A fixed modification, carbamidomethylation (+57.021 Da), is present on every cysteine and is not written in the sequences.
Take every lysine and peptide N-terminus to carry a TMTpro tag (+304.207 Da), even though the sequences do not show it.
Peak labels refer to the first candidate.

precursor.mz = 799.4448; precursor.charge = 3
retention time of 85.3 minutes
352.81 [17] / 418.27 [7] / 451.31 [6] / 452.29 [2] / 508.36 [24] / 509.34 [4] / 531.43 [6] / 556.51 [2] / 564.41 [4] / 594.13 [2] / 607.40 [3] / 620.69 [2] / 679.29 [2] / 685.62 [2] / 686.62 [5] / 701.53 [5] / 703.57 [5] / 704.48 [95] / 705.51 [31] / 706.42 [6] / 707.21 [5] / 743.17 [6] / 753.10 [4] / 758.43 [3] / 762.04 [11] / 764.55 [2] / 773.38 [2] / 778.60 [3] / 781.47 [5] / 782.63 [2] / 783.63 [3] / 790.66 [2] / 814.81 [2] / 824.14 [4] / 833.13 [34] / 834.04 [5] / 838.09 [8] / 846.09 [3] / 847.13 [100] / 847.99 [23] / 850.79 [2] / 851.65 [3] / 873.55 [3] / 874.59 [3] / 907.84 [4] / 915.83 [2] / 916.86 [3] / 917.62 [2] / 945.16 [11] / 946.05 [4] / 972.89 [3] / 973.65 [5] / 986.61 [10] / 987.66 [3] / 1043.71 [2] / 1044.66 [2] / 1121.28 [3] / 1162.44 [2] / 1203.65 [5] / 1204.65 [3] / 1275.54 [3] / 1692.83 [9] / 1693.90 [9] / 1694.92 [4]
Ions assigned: y1 +K = 451.31, y2 +G = 508.36, y3 +V = 607.40, y4 +P = 704.48, y4++ = 352.81, b1 +I = 418.27, b2 +L = 531.43, b4 +GL = 701.53, b5 +G = 758.43, b6 +D = 873.55, b7 +L = 986.61, b8 +G = 1043.71, b9 +C = 1203.65, b12++ +N[Deamidated]GM[Oxidation] = 762.04, b14 +GI = 1692.83, b14++ = 847.13, b16++ +PV = 945.16, b17++ +G = 973.65, b13-H2O++ = 781.47, y1 iso1 = 452.29, y2 iso1 = 509.34, y4 iso1 = 705.51, b7 iso1 = 987.66, b9 iso1 = 1204.65, b14 iso1 = 1693.90
Putative IDs:
- ILGLGDLGCN[Deamidated]GM[Oxidation]GIPVGK | 0.90
Monoisotopic mass: 2395.3100 Da
Precursor error: +1.1 ppm
Cleavages seen: 13 of 17
From protein: NADP-dependent malic enzyme (ME1, P48163)

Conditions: The sample comes from Homo sapiens. Sample details: material: retina (macular punch inferior to fovea); mixed in multiplex: post-mortem interval 12 h and 18 h, 7 donors; fraction: high pH fraction 32% acetonitrile. The protein sample was treated with trypsin for digestion. Spectra were acquired by CID fragmentation; the instrument was Orbitrap Eclipse. Low-resolution MS/MS; allow 0.5 m/z on fragment masses.